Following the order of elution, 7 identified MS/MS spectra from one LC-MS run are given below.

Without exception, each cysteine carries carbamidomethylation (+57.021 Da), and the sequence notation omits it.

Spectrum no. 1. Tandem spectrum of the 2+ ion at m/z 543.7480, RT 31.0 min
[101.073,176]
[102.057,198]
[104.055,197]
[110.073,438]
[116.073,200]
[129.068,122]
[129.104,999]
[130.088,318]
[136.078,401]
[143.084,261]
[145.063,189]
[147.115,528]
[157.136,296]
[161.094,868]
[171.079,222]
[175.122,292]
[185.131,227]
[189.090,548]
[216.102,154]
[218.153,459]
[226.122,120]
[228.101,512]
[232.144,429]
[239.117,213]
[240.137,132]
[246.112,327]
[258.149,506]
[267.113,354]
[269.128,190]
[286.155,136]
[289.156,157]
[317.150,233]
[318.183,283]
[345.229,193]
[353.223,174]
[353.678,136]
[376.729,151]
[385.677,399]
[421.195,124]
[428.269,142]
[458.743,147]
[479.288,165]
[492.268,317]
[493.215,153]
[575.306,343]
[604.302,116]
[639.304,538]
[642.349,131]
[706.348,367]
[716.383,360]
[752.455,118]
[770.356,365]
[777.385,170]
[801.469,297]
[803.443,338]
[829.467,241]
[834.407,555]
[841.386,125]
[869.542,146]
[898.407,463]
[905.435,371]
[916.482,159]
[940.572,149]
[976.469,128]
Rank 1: TSGAMM[Oxidation]M[Oxidation]LGR (prob. 98%)
Marked peaks: 104.06 is Imm-M; 161.09 is a2+; 171.08 is b2-H2O+; 175.12 is y1+; 189.09 is b2+; 216.10 is internal SGA; 228.10 is b3-H2O+; 232.14 is y2+; 246.11 is b3+; 289.16 is a4+; 317.15 is b4+; 345.23 is y3+; 353.68 is y6-CH4SO++; 385.68 is y6++; 421.20 is y7++; 428.27 is y4-CH4SO+; 492.27 is y4+; 575.31 is y5-CH4SO+; 639.30 is y5+; 706.35 is y6-CH4SO+; 777.39 is y7-CH4SO+; 834.41 is y8-CH4SO+; 841.39 is y7+; 898.41 is y8+

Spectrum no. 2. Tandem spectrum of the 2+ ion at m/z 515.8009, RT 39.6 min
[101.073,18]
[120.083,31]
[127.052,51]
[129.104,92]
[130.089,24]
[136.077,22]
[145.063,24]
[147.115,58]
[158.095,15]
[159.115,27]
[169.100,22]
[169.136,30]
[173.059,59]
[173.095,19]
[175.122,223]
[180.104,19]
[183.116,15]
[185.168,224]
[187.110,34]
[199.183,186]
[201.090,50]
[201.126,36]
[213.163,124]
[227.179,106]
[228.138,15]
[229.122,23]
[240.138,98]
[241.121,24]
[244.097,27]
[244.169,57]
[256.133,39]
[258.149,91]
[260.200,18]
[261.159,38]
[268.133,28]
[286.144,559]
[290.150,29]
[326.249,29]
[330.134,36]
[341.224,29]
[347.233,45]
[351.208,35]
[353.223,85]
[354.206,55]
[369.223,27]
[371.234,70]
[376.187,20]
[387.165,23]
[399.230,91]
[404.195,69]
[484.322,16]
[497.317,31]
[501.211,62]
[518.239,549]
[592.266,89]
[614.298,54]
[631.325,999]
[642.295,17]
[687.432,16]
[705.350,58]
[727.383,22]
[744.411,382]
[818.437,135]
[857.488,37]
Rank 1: VILISEDNK (prob. 90%)
Marked peaks: 129.10 is y1-H2O+; 130.09 is y1-NH3+; 147.12 is y1+; 185.17 is a2+; 213.16 is b2+; 261.16 is y2+; 326.25 is b3+; 376.19 is y3+; 592.27 is y5+; 705.35 is y6+; 818.44 is y7+
Probably mixed in: GDLLLNNDR, charge 2, m/z 515.28; its peaks: 173.06 is b2+; 175.12 is y1+; 286.14 is b3+; 290.15 is y2+; 399.23 is b4+; 404.20 is y3+; 518.24 is y4+; 631.33 is y5+; 744.41 is y6+

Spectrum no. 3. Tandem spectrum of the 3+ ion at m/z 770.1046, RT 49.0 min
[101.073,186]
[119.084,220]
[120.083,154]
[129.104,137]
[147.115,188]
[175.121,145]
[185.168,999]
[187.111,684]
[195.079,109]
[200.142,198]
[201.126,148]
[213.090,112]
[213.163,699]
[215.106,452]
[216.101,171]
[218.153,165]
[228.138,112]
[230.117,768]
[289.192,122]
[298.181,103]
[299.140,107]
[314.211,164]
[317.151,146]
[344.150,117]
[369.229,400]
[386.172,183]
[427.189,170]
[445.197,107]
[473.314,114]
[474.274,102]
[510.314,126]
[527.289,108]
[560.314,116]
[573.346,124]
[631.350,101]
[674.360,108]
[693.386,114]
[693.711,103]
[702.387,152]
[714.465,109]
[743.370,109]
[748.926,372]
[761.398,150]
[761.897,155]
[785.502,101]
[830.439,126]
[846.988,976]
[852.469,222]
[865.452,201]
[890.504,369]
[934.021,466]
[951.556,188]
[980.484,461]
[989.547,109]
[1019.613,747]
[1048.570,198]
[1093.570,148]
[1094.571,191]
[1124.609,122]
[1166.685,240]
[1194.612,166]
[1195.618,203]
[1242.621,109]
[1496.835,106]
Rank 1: IVTQSSPVTTQFPHAAGIALAAK (prob. 99%)
Marked peaks: 101.07 is Imm-Q; 120.08 is Imm-F; 129.10 is y1-H2O+; 147.12 is y1+; 185.17 is a2+; 200.14 is y2-H2O+; 201.13 is y2-NH3+; 213.16 is b2+; 216.10 is internal QS; 218.15 is y2+; 230.12 is internal TQ; 289.19 is y3+; 298.18 is internal PVT; 299.14 is internal TQS-H2O; 314.21 is b3+; 317.15 is internal TQS; 473.31 is y5+; 510.31 is y11++; 527.29 is internal PVTTQ; 674.36 is internal PVTTQF; 714.47 is y8+; 748.93 is y15++; 785.50 is y9+; 846.99 is y17++; 890.50 is y18++; 934.02 is y19++; 1019.61 is y11+; 1048.57 is y21++; 1124.61 is b11-H2O+; 1166.69 is y12+; 1496.84 is y15+
Probably mixed in: DVETLDYEVEVAR, charge 2, m/z 769.38; its peaks: 175.12 is y1+; 215.11 is b2+; 344.15 is b3+; 445.20 is b4+; 474.27 is y4+; 573.35 is y5+; 702.39 is y6+; 865.45 is y7+; 980.48 is y8+; 1093.57 is y9+; 1194.61 is y10+

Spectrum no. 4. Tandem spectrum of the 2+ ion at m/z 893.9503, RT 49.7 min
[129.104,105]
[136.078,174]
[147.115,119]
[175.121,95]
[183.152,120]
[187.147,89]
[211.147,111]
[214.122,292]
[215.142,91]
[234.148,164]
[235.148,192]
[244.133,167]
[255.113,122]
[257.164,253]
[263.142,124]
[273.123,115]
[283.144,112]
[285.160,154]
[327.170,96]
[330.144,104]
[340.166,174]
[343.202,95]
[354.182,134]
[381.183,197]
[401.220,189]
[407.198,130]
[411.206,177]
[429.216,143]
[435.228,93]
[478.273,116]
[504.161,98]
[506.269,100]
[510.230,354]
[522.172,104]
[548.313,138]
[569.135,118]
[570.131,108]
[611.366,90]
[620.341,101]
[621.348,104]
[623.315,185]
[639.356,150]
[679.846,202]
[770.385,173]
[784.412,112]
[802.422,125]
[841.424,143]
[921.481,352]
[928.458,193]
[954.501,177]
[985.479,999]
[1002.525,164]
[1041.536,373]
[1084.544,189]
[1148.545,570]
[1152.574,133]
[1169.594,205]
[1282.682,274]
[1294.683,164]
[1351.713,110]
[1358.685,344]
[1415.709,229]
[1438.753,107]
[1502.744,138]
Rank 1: VGGASGPLYGSAFIEM[Oxidation]SK (prob. 99%)
Marked peaks: 129.10 is a2+; 136.08 is Imm-Y; 147.12 is y1+; 183.15 is internal PL-CO; 211.15 is internal PL; 214.12 is b3+; 234.15 is y2+; 257.16 is a4+; 273.12 is internal GGAS; 285.16 is b4+; 354.18 is b5-H2O+; 381.18 is y3+; 401.22 is a6+; 411.21 is b6-H2O+; 429.22 is b6+; 510.23 is y4+; 621.35 is b8-H2O+; 623.32 is y5+; 639.36 is b8+; 679.85 is y12++; 770.39 is y6+; 784.41 is b9-H2O+; 802.42 is b9+; 841.42 is y7+; 921.48 is y9-CH4SO+; 928.46 is y8+; 985.48 is y9+; 1084.54 is y10-CH4SO+; 1148.55 is y10+; 1294.68 is y12-CH4SO+; 1351.71 is y13-CH4SO+; 1358.69 is y12+; 1415.71 is y13+; 1502.74 is y14+
Probably mixed in: VYSGVLQSGSYVLNSSK, charge 2, m/z 894.48; its peaks: 263.14 is b2+; 407.20 is b4+; 435.23 is y4+; 506.27 is b5+; 548.31 is y5+; 954.50 is y9+; 1041.54 is y10+; 1169.59 is y11+; 1282.68 is y12+

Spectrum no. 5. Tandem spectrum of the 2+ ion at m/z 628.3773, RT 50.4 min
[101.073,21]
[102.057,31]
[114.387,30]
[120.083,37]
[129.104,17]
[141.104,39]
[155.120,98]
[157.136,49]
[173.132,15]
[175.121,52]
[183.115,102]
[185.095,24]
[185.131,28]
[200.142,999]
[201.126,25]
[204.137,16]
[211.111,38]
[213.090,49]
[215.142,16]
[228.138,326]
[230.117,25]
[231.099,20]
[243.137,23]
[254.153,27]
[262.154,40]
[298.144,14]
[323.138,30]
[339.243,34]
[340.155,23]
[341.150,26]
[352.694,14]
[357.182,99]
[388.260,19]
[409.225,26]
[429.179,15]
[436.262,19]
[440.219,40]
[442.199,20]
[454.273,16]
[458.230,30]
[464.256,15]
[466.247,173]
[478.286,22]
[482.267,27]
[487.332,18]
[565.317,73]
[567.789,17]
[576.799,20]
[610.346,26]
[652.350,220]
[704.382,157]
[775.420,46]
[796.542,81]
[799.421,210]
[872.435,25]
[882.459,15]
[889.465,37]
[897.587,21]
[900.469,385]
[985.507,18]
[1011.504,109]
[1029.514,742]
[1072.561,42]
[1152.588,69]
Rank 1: ETQTPLVVLAGK (prob. 90%)
Marked peaks: 101.07 is Imm-Q; 102.06 is a1+; 129.10 is y1-H2O+; 204.14 is y2+; 213.09 is b2-H2O+; 231.10 is b2+; 341.15 is b3-H2O+; 388.26 is y4+; 442.20 is b4-H2O+; 487.33 is y5+; 796.54 is y8+; 897.59 is y9+
Probably mixed in: NIETFSVGFSR, charge 2, m/z 628.83; its peaks: 175.12 is y1+; 228.14 is b2+; 262.15 is y2+; 357.18 is b3+; 409.23 is y3+; 458.23 is b4+; 466.25 is y4+; 565.32 is y5+; 652.35 is y6+; 799.42 is y7+; 900.47 is y8+; 1029.51 is y9+

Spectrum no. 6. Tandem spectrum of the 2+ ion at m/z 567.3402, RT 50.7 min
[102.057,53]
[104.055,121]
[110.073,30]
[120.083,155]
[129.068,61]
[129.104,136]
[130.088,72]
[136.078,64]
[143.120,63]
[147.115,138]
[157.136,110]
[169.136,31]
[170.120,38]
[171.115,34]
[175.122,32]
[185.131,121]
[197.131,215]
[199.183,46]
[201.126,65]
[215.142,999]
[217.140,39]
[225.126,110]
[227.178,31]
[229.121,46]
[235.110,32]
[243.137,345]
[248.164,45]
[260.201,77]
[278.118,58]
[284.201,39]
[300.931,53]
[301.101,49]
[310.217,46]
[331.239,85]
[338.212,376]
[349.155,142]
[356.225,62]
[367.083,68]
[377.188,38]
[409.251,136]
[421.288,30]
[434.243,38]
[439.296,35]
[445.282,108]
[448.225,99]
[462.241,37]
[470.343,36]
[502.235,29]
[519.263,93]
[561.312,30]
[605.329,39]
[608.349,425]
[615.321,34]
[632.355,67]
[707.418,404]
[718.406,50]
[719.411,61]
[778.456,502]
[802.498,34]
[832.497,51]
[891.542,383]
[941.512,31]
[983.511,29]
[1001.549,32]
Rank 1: EILAVYNAIK (prob. 99%)
Marked peaks: 102.06 is a1+; 129.10 is y1-H2O+; 130.09 is y1-NH3+; 136.08 is Imm-Y; 143.12 is internal AV-CO; 147.12 is y1+; 157.14 is internal LA-CO; 171.12 is internal AV; 185.13 is internal LA; 199.18 is internal IL-CO; 215.14 is a2+; 225.13 is b2-H2O+; 227.18 is internal IL; 243.14 is b2+; 260.20 is y2+; 278.12 is internal YN; 284.20 is internal LAV; 331.24 is y3+; 338.21 is b3-H2O+; 349.16 is internal YNA; 356.23 is b3+; 377.19 is internal VYN; 409.25 is b4-H2O+; 445.28 is y4+; 448.23 is internal AVYN; 462.24 is internal YNAI; 608.35 is y5+; 707.42 is y6+; 778.46 is y7+; 891.54 is y8+

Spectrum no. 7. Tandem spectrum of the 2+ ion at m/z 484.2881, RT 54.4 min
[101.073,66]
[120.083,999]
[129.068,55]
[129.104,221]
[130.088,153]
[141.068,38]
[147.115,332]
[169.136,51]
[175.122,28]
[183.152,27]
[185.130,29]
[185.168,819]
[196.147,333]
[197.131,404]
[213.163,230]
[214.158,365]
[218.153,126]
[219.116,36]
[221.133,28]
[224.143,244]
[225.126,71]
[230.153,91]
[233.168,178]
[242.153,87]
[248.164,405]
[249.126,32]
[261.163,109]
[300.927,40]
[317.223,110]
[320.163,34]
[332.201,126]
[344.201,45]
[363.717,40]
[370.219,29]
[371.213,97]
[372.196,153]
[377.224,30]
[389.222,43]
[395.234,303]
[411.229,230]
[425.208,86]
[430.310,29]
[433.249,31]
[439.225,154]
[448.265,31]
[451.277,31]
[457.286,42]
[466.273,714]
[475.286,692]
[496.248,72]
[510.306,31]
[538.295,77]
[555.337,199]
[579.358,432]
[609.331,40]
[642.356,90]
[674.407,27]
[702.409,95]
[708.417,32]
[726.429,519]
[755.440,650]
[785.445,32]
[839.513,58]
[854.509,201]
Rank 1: QLFLAFTK (prob. 90%)
Marked peaks: 101.07 is a1+; 120.08 is Imm-F; 129.10 is y1-H2O+; 130.09 is y1-NH3+; 147.12 is y1+; 185.13 is internal LA; 214.16 is a2+; 219.12 is internal AF; 221.13 is internal FT-CO; 224.14 is b2-H2O+; 225.13 is b2-NH3+; 230.15 is y2-H2O+; 233.17 is internal LF-CO; 242.15 is b2+; 248.16 is y2+; 249.13 is internal FT; 261.16 is internal LF; 320.16 is internal AFT; 332.20 is internal FLA; 363.72 is y6++; 371.21 is b3-H2O+; 372.20 is b3-NH3+; 377.22 is y3-H2O+; 389.22 is b3+; 395.23 is y3+; 433.25 is internal LAFT; 448.27 is y4-H2O+; 466.27 is y4+; 475.29 is p-H2O++; 555.34 is b5-H2O+; 579.36 is y5+; 702.41 is b6-H2O+; 708.42 is y6-H2O+; 726.43 is y6+; 839.51 is y7+

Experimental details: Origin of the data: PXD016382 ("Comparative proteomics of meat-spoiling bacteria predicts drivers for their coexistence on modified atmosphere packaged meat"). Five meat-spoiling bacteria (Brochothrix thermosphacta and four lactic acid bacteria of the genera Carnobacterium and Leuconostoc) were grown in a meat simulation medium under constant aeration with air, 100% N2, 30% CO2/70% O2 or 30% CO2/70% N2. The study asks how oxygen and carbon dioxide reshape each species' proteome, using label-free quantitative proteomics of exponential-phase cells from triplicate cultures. Sample conditions: material: bacterial cells; medium: meat simulation medium; time: exponential growth phase. Digestion protease: trypsin. Acquired on Q Exactive HF-X with HCD.